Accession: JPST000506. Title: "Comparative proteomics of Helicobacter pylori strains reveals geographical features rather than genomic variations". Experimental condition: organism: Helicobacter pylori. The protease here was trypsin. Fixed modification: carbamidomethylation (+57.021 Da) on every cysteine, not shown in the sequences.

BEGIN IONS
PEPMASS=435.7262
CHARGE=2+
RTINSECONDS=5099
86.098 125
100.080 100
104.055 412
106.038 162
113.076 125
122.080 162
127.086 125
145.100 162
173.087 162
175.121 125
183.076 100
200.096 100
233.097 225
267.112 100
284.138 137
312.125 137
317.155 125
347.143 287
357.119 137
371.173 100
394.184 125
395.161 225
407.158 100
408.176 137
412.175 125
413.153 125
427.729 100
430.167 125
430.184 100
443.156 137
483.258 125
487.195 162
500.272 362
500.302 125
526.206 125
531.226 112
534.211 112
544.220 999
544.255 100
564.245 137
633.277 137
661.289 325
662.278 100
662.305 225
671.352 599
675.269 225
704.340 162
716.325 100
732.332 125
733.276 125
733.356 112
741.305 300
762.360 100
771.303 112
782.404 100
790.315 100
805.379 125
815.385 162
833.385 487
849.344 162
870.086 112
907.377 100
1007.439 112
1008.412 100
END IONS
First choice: AQGNPIDR
Posterior probability: 90%
Other candidates: none close
PTMs: none
Formula: C35H59N13O13
Calculated monoisotopic mass: 869.4355 Da
Precursor mass error: +2.7 ppm
Cleavages seen: 3 of 7
Taxon: Helicobacter pylori
Peak identities: 671.352 [y6], 500.272 [y4], 86.098 [L/I immonium], 175.121 [y1], 483.258 [y4-NH3], 183.076 [b2-NH3], 200.096 [b2], 371.173 [b4], 782.404 [y7-NH3]